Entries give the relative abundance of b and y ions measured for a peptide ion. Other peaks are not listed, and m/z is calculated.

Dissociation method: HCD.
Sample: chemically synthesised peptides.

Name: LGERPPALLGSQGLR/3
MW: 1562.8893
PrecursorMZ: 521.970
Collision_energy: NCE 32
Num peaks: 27
171.113 6 b2
175.119 6 y1
277.158 3 b5(2+)
280.661 1 y5(2+)
325.685 1 b6(2+)
345.224 11 y3
361.203 7 b7(2+)
365.714 5 y7(2+)
417.745 9 b8(2+)
456.257 8 b4
473.283 8 y4
474.287 4 b9(2+)
502.798 1 b10(2+)
554.827 2 y11(2+)
560.315 16 y5
617.337 100 y6
632.878 3 y12(2+)
697.399 8 y13(2+)
721.399 47 b7
725.910 37 y14(2+)
730.421 32 y7
834.483 68 b8
843.505 5 y8
914.542 2 y9
947.567 4 b9
1004.589 2 b10
1108.647 2 y11

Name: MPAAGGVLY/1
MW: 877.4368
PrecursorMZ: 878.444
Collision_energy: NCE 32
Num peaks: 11
182.081 2 y1
229.101 18 b2
295.165 20 y2
300.138 68 b3
371.175 39 b4
428.196 16 b5
485.218 72 b6
579.314 5 y6
584.286 100 b7
697.370 22 b8
747.404 16 y8

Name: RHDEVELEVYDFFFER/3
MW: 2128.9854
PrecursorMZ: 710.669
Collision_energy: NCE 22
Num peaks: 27
175.119 3 y1
304.162 2 y2
383.678 12 b6(2+)
440.220 21 b7(2+)
451.230 13 y3
504.741 100 b8(2+)
512.232 15 y7(2+)
554.275 66 b9(2+)
561.766 6 y8(2+)
598.298 18 y4
626.288 2 y9(2+)
635.807 8 b10(2+)
637.305 4 b5
682.830 7 y10(2+)
693.320 38 b11(2+)
745.367 21 y5
766.348 18 b6
766.854 11 b12(2+)
840.389 7 b13(2+)
860.394 39 y6
861.406 16 y13(2+)
879.432 11 b7
1008.474 34 b8
1023.457 70 y7
1107.543 16 b9
1122.526 17 y8
1251.568 3 y9

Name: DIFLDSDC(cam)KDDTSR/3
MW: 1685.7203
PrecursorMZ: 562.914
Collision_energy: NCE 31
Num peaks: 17
175.119 3 y1
229.118 27 b2
363.199 15 y3
376.187 14 b3
441.193 19 y7(2+)
478.226 11 y4
498.706 7 y8(2+)
542.222 37 y9(2+)
593.253 16 y5
599.736 66 y10(2+)
656.278 61 y11(2+)
721.348 10 y6
729.812 100 y12(2+)
881.378 13 y7
996.405 7 y8
1083.437 10 y9
1198.464 20 y10